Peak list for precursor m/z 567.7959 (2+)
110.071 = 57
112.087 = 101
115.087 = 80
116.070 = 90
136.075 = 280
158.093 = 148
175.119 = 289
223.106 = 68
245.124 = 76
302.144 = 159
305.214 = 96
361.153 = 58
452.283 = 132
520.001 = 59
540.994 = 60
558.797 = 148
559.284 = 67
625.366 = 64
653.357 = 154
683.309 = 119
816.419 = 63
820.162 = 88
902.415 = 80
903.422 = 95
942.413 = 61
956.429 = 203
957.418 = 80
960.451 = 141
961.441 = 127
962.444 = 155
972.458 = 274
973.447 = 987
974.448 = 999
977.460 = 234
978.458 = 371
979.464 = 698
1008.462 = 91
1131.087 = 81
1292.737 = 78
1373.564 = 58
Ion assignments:
- 175.12: y1
- 136.08: Imm-Y
- 302.14: y3-NH3
- 653.36: b3
- 158.09: y1-NH3
- 452.28: b1
- 683.31: y6
- 112.09: Imm-R-NH3
- 305.21: intact tag
- 245.12: y2-NH3
- 559.28: parent-NH3++
- 625.37: a3
- 816.42: b4
Hits:
* [TMTpro]-FNSYGSR	95%
PTMs: a TMTpro tag on the N-terminus
Precursor error: -1.6 ppm
Intensity explained: 24%
Bond coverage: 4 of 6
Protein: Cytoplasmic aconitate hydratase (ACO1, P21399)
Protein positions: 706-712
Species: Homo sapiens
Termini: one end was not made by the enzyme
Order not shown by the fragments: N2-S3, G5-S6

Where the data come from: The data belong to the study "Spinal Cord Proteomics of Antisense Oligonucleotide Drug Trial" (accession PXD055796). The biological material was derived from Homo sapiens. The enzyme used for digestion was trypsin. How were the spectra acquired? On Orbitrap Astral, using HCD.